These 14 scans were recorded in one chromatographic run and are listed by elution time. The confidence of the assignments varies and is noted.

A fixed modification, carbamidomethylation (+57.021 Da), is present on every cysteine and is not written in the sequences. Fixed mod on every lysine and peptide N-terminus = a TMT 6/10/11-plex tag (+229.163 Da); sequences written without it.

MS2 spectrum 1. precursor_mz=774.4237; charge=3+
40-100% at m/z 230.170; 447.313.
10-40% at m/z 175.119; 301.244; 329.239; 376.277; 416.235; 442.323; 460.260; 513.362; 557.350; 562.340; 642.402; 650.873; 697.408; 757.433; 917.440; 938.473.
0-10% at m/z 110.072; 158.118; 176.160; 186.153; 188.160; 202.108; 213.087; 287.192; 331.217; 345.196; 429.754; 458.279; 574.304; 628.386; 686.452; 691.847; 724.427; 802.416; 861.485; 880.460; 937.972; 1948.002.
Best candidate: TENLDDEEKLNN(deam)AK
Certainty: 99%
PTMs: deamidation on N12
Source protein: Plastin-2 (Lcp1, Q61233)
Location: 571-584
Measured neutral mass: 2320.249 Da
Annotated peaks: 447.313 -> y2, 230.170 -> tag ion, 938.473 -> b12++ iso1, 376.277 -> y1, 562.340 -> y3, 917.440 -> b6, 460.260 -> b2, 937.972 -> b12++, 880.460 -> b11++, 574.304 -> b3, 802.416 -> b5, 331.217 -> b1

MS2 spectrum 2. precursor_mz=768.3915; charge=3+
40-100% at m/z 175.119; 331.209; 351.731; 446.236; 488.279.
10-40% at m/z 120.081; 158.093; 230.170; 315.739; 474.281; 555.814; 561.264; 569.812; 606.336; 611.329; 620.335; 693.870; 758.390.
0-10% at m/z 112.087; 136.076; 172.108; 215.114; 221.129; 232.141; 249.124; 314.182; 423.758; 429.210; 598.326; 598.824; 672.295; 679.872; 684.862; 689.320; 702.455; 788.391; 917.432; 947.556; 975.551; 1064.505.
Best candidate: KDSGEYTFEVQN(deam)DVGR
Certainty: 99%
PTMs: deamidation on N12
Source protein: Titin (Ttn, A2ASS6)
Location: 5532-5547
Measured neutral mass: 2302.153 Da
Annotated peaks: 331.209 -> y3, 446.236 -> y4, 488.279 -> b5++, 351.731 -> b2++, 175.119 -> y1, 611.329 -> b7-H2O++, 758.390 -> b9++, 230.170 -> tag ion, 620.335 -> b7++, 569.812 -> b6++, 561.264 -> y5, 120.081 -> imm F, 693.870 -> b8++, 158.093 -> y1-NH3, 788.391 -> y7, 215.114 -> y2-NH3, 702.455 -> b2, 917.432 -> y8, 232.141 -> y2, 975.551 -> b5, 423.758 -> b4++, 136.076 -> imm Y, 221.129 -> TF-CO internal, 314.182 -> y3-NH3, 1064.505 -> y9, 112.087 -> imm R-NH3, 689.320 -> y6, 249.124 -> TF internal, 684.862 -> b8-H2O++, 672.295 -> y6-NH3, 947.556 -> a5, 429.210 -> y4-NH3

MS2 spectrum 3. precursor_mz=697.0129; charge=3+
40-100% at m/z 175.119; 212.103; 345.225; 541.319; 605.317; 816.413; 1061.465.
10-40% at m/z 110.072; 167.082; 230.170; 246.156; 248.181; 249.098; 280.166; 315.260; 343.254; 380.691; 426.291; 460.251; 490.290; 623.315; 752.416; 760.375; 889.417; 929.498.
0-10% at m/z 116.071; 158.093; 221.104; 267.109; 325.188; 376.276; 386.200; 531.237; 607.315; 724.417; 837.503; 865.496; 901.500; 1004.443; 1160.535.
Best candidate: IM(ox)DPNIVGN(deam)EHYDVAR
Certainty: 99%
PTMs: oxidation on M2 and deamidation on N9
Source protein: ATP synthase F(1) complex catalytic subunit beta, mitochondrial (Atp5f1b, P56480)
Location: 407-422
Measured neutral mass: 2088.017 Da
Annotated peaks: 541.319 -> b3-CH4SO, 605.317 -> b3, 816.413 -> b5, 345.225 -> y3, 212.103 -> PN internal, 175.119 -> y1, 1061.465 -> y9, 752.416 -> b5-CH4SO, 110.072 -> imm H, 230.170 -> tag ion, 343.254 -> b1, 460.251 -> y4, 490.290 -> b2, 315.260 -> a1, 623.315 -> y5, 760.375 -> y6, 889.417 -> y7, 380.691 -> y6++, 426.291 -> b2-CH4SO, 249.098 -> EH-H2O internal, 929.498 -> b6, 246.156 -> y2, 901.500 -> a6, 158.093 -> y1-NH3, 865.496 -> b6-CH4SO, 267.109 -> EH internal, 1160.535 -> y10, 325.188 -> PNI internal, 531.237 -> y9++, 1004.443 -> y8

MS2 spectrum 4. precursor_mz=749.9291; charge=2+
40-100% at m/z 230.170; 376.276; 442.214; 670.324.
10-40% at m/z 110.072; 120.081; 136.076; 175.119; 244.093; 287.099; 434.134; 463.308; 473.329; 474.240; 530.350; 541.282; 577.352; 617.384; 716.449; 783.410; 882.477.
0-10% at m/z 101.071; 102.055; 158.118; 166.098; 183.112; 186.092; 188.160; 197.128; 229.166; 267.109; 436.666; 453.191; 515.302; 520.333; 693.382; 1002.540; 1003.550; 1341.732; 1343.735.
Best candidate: D(-h2o)DVELVSGPK
Certainty: 45%
Alternative assignments: DD(-h2o)VELVSGPK, 45%
Source protein: Titin (Ttn, A2ASS6)
Location: 6254-6263
Measured neutral mass: 1497.844 Da
Annotated peaks, assuming the first: 230.170 -> tag ion, 670.324 -> b4, 442.214 -> b2, 376.276 -> y1, 617.384 -> y4, 783.410 -> b5, 530.350 -> y3, 882.477 -> b6, 473.329 -> y2, 541.282 -> b3, 716.449 -> y5, 102.055 -> imm E

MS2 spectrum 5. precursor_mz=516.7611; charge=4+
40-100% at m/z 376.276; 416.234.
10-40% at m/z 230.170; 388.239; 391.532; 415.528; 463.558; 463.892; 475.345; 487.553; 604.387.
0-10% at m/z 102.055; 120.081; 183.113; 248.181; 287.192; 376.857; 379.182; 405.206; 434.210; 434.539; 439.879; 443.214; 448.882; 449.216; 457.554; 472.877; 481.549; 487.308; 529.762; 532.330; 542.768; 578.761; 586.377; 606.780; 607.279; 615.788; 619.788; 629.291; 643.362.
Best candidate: GEVQTVTFDTDEVK + a calcium ion in place of two protons (+37.947 Da) (site open)
Certainty: 90%
Source protein: Collagen alpha-1(XII) chain (Col12a1, Q60847)
Location: 2630-2643
Measured neutral mass: 2063.015 Da
Annotated peaks: 376.276 -> y1, 416.234 -> b2, 230.170 -> tag ion, 475.345 -> y2, 388.239 -> a2, 604.387 -> y3, 586.377 -> y3-H2O, 287.192 -> b1, 379.182 -> y4++, 643.362 -> b4, 120.081 -> imm F, 102.055 -> imm E, 487.308 -> a3

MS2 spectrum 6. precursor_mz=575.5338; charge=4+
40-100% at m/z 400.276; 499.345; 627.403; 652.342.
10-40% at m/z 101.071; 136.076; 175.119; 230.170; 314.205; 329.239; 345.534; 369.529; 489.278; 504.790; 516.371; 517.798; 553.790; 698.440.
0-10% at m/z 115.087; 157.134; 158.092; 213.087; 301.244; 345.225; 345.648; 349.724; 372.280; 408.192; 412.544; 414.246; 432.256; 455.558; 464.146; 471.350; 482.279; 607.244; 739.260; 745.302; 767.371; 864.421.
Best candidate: VAVQAIAADEEAPDYGSGIR, carrying a calcium ion in place of two protons (+37.947 Da) at an undetermined site
Certainty: 90%
Source protein: Kinesin-like protein KIF1B (Kif1b, Q60575)
Location: 1008-1027
Measured neutral mass: 2298.106 Da
Annotated peaks: 400.276 -> b2, 499.345 -> b3, 627.403 -> b4, 652.342 -> y6, 329.239 -> b1, 175.119 -> y1, 698.440 -> b5, 489.278 -> y5, 101.071 -> imm Q, 230.170 -> tag ion, 136.076 -> imm Y, 471.350 -> a3, 301.244 -> a1, 213.087 -> PD internal, 414.246 -> y4-H2O, 607.244 -> y11-H2O++, 158.092 -> y1-NH3, 432.256 -> y4, 345.225 -> y3, 372.280 -> a2, 767.371 -> y7, 864.421 -> y8

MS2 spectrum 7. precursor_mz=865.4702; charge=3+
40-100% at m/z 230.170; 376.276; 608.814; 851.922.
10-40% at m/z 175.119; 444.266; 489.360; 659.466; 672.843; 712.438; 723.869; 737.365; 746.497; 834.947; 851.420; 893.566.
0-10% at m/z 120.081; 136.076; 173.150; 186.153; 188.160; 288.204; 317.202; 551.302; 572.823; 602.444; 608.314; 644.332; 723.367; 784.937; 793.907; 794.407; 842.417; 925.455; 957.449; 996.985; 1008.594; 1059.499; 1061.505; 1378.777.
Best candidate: SGD(-h2o)GKSEDAGELDFSGLLK
Certainty: 50%
Alternative assignments: SGDGKS(-h2o)EDAGELDFSGLLK, 20%; SGDGKSE(-h2o)DAGELDFSGLLK, 10%; SGDGKSED(-h2o)AGELDFSGLLK, 5%
Source protein: Myosin-binding protein C, fast-type (Mybpc2, Q5XKE0)
Location: 167-185
Measured neutral mass: 2593.389 Da
Annotated peaks, assuming the first: 608.814 -> b8++, 230.170 -> tag ion, 376.276 -> y1, 851.922 -> b13++ iso1, 851.420 -> b13++, 489.360 -> y2, 737.365 -> b11++, 893.566 -> y6, 659.466 -> y4, 746.497 -> y5, 672.843 -> b10++, 120.081 -> imm F, 551.302 -> b7++, 1008.594 -> y7, 644.332 -> b9++, 842.417 -> b13-H2O++, 794.407 -> b12++ iso1, 996.985 -> b16++, 1378.777 -> y11, 793.907 -> b12++, 317.202 -> b1, 602.444 -> y3

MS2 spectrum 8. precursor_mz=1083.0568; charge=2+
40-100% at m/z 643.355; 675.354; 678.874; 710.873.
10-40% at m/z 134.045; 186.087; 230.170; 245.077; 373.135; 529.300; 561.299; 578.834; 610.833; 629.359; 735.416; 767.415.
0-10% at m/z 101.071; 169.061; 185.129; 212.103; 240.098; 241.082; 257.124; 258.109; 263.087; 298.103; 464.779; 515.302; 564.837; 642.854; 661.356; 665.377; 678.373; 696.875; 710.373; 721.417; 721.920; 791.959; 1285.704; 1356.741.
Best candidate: M(ox)KEEEVEALLAGQED
Certainty: 90%
PTMs: oxidation on M1
Source protein: Myosin light chain 1/3, skeletal muscle isoform (Myl1, P05977)
Location: 157-171
Measured neutral mass: 2164.099 Da
Annotated peaks: 710.873 -> b8++, 675.354 -> b7++, 767.415 -> b9++, 245.077 -> y2-H2O, 230.170 -> tag ion, 134.045 -> y1, 373.135 -> y3-H2O, 101.071 -> imm Q, 257.124 -> AGQ internal, 1285.704 -> b7-CH4SO, 1356.741 -> b8-CH4SO, 263.087 -> y2

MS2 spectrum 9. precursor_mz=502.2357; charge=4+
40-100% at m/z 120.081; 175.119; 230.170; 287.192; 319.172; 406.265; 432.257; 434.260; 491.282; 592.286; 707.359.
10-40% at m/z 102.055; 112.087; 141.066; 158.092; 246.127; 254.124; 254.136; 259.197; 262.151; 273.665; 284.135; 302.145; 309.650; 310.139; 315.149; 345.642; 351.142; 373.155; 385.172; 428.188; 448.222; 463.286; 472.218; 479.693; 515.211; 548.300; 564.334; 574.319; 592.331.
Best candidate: GFGTDEQAIIDCLGSR, carrying a calcium ion in place of two protons (+37.947 Da) at an undetermined site
Certainty: 90%
Source protein: Annexin A11 (Anxa11, P97384)
Location: 213-228
Measured neutral mass: 2004.914 Da
Annotated peaks: 287.192 -> b1, 319.172 -> y3, 491.282 -> b3, 434.260 -> b2, 175.119 -> y1, 406.265 -> a2, 707.359 -> b5, 120.081 -> imm F, 432.257 -> y4, 592.286 -> y5, 230.170 -> tag ion, 158.092 -> y1-NH3, 302.145 -> y3-NH3, 102.055 -> imm E, 112.087 -> imm R-NH3, 259.197 -> a1, 574.319 -> b4-H2O, 592.331 -> b4, 564.334 -> a4, 463.286 -> a3, 262.151 -> y2

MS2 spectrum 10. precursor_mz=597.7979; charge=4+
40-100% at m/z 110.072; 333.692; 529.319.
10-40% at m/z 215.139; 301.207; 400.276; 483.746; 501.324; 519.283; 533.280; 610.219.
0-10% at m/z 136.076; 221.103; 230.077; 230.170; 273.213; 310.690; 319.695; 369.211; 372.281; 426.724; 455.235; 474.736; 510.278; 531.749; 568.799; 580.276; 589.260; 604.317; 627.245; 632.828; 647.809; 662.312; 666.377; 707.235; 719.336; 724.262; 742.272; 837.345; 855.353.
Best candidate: AVEHADGGVAAGVAVLDNPYPV with a calcium ion in place of two protons (+37.947 Da); the site is not settled
Certainty: 90%
Measured neutral mass: 2387.162 Da
Annotated peaks: 110.072 -> imm H, 529.319 -> b3, 333.692 -> b4++, 483.746 -> b8++, 400.276 -> b2, 301.207 -> b1, 215.139 -> y2, 501.324 -> a3, 533.280 -> b9++, 568.799 -> b10++, 426.724 -> b6++, 230.170 -> tag ion, 455.235 -> b7++, 372.281 -> a2, 273.213 -> a1, 632.828 -> b12++, 742.272 -> y6, 474.736 -> b8-H2O++, 837.345 -> y7-H2O, 666.377 -> b4, 855.353 -> y7, 230.077 -> DGG internal, 369.211 -> b5++, 604.317 -> b11++, 136.076 -> imm Y, 724.262 -> y6-H2O

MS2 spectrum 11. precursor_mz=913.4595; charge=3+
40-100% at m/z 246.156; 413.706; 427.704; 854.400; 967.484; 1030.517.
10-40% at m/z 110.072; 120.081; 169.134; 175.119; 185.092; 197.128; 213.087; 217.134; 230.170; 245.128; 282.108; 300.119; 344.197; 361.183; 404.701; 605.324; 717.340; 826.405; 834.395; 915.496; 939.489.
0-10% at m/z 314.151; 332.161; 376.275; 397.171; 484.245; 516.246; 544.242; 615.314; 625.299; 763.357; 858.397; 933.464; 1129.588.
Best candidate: FND(-h2o)EHIPDSPFVVPVASLSDDAR
Certainty: 75%
Alternative assignments: FNDE(-h2o)HIPDSPFVVPVASLSDDAR, 10%
Source protein: Filamin-C (Flnc, Q8VHX6)
Location: 2388-2410
Measured neutral mass: 2737.357 Da
Annotated peaks, assuming the first: 854.400 -> b5, 246.156 -> y2, 1030.517 -> y10, 427.704 -> b5++, 967.484 -> b6, 826.405 -> a5, 245.128 -> PF internal, 300.119 -> PDS internal, 230.170 -> tag ion, 110.072 -> imm H, 939.489 -> a6, 217.134 -> PF-CO internal, 213.087 -> PD internal, 169.134 -> VP-CO internal, 175.119 -> y1, 185.092 -> SP internal, 361.183 -> y3, 344.197 -> PFV internal, 717.340 -> b4, 120.081 -> imm F, 197.128 -> VP internal, 282.108 -> PDS-H2O internal, 834.395 -> y8, 1129.588 -> y11, 332.161 -> SPF internal, 544.242 -> PDSPF internal, 763.357 -> y7, 484.245 -> b6++, 314.151 -> SPF-H2O internal, 397.171 -> PDSP internal, 933.464 -> y9

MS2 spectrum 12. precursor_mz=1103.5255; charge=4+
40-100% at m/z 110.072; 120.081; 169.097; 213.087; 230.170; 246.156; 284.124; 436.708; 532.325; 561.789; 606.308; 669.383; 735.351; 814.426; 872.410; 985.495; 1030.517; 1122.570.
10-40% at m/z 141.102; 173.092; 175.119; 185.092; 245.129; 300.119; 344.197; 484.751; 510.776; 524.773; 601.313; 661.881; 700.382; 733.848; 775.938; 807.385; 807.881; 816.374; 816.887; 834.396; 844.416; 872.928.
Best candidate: ANGEVNPHYDGTFLFDNDFPALQPDAPDPGPSDHPLFR isolated at M+2
Certainty: 80%
Alternative assignments: ANGEVNPHYDGTFLFDN(deam)DFPALQPDAPDPGPSDHPLFR isolated at M+1, 10%
Source protein: Galactose-1-phosphate uridylyltransferase (Galt, Q03249)
Location: 81-118
Measured neutral mass: 4410.073 Da (M+2 peak)
Annotated peaks, assuming the first: 669.383 -> y5, 606.308 -> b9++, 120.081 -> imm F, 814.426 -> b6, 1122.570 -> y10, 110.072 -> imm H, 169.097 -> PA internal, 284.124 -> PDA internal, 213.087 -> PD internal, 532.325 -> y4, 230.170 -> tag ion, 561.789 -> y10++, 601.313 -> b4, 141.102 -> PA-CO internal, 733.848 -> b12-H2O++, 175.119 -> y1, 300.119 -> PSD internal, 245.129 -> FP internal, 484.751 -> y8++, 807.881 -> b13-H2O++ iso1, 700.382 -> b5, 185.092 -> PS internal, 872.928 -> b14++, 524.773 -> b8++, 807.385 -> b13-H2O++

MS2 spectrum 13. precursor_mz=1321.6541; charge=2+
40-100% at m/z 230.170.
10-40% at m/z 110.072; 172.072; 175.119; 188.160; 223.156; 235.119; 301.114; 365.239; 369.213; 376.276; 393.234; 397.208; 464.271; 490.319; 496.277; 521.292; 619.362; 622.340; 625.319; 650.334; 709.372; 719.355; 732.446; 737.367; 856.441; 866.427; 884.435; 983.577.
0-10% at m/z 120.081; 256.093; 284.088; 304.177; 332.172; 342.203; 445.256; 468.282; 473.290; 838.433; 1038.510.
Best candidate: YAGESFPGIYDAM(ox)FDIENK isolated at M+1
Certainty: 90%
Alternative assignments: YAGESFP(ox)GIYDAMFDIENK isolated at M+1, 5%
PTMs: oxidation on M13
Source protein: N-acetylated-alpha-linked acidic dipeptidase 2 (Naalad2, Q9CZR2)
Location: 690-708
Measured neutral mass: 2641.294 Da (M+1 peak)
Annotated peaks, assuming the first: 230.170 -> tag ion, 737.367 -> b5, 650.334 -> b4, 393.234 -> b1, 490.319 -> y2, 376.276 -> y1, 464.271 -> b2, 732.446 -> y4, 365.239 -> a1, 856.441 -> a6, 884.435 -> b6, 521.292 -> b3, 622.340 -> a4, 619.362 -> y3, 719.355 -> b5-H2O, 866.427 -> b6-H2O, 709.372 -> a5, 120.081 -> imm F, 473.290 -> y2-NH3, 1038.510 -> b8

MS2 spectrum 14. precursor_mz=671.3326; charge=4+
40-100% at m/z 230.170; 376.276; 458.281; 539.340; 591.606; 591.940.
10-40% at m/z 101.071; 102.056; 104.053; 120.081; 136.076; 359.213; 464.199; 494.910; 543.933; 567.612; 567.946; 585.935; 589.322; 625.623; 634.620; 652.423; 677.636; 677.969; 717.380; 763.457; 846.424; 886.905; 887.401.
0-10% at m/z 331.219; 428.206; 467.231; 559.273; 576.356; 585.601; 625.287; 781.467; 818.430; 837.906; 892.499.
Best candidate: EVMQEVAQLSQFDEELYK, carrying a calcium ion in place of two protons (+37.947 Da) at an undetermined site
Certainty: 90%
Source protein: Serine--tRNA ligase, cytoplasmic (Sars1, P26638)
Location: 232-249
Measured neutral mass: 2681.301 Da
Annotated peaks: 539.340 -> y2, 376.276 -> y1, 230.170 -> tag ion, 458.281 -> b2, 589.322 -> b3, 846.424 -> b5, 359.213 -> b1, 136.076 -> imm Y, 717.380 -> b4, 652.423 -> y3, 102.056 -> imm E, 101.071 -> imm Q, 120.081 -> imm F, 104.053 -> imm M, 763.457 -> y4-H2O, 781.467 -> y4, 331.219 -> a1, 892.499 -> y5-H2O, 818.430 -> a5

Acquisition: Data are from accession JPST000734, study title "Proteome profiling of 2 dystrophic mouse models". Source species: Mus musculus. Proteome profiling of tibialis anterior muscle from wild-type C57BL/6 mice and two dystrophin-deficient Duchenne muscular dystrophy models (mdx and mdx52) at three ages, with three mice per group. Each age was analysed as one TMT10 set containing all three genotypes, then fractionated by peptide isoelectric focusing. Sample details: strain: C57BL/6 background; material: tibialis anterior muscle; health: mixed: healthy and Duchenne muscular dystrophy models; multiplexed genotypes: wild type, mdx, mdx52 (3 mice each); fraction: IEF fraction 13. Enzymatic digestion was performed using trypsin. Instrument: Q Exactive; fragmentation: HCD.